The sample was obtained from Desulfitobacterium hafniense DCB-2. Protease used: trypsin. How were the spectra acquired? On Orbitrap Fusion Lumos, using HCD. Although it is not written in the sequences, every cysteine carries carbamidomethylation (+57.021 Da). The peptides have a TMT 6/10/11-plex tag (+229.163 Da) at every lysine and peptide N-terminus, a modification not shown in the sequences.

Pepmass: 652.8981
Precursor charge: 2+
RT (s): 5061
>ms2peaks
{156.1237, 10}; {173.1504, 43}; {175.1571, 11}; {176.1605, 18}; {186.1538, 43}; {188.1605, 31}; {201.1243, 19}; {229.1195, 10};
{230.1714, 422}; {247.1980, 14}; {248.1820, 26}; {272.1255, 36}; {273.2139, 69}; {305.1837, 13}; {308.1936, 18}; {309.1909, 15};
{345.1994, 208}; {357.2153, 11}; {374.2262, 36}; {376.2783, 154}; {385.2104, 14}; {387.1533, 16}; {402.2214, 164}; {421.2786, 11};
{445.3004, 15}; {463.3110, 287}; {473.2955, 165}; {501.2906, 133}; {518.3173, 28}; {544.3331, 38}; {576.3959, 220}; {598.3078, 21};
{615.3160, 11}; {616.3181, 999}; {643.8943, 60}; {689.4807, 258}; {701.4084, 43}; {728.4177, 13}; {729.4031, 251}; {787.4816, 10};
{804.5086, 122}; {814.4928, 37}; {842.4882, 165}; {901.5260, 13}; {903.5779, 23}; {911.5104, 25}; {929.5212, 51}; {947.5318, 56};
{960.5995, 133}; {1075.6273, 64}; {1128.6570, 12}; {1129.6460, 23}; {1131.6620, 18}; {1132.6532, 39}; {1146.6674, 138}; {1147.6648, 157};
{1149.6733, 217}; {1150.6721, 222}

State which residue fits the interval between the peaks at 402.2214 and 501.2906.
A residue mass of 99.0684, that of valine (V), matches the observed gap of 99.0692.

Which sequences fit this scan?
DGVDILSK
Match confidence: 0.99
Alternatives: nothing close

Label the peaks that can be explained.
b4 = 616.3181, tag ion = 230.1714, y2 = 463.3110, y4 = 689.4807, b5 = 729.4031, y3 = 576.3959, b1 = 345.1994, b6 = 842.4882, a3 = 473.2955, b2 = 402.2214, y1 = 376.2783, y7 = 960.5995, b3 = 501.2906, y5 = 804.5086, precursor-18^2+ = 643.8943, b7 = 929.5212, a5 = 701.4084, a6 = 814.4928, a2 = 374.2262, GVD internal = 272.1255, b7-18 = 911.5104, y6 = 903.5779, b4-18 = 598.3078, LS internal = 201.1243, y2-18 = 445.3004, GVDI internal = 385.2104, a7 = 901.5260, DI internal = 229.1195, y5-17 = 787.4816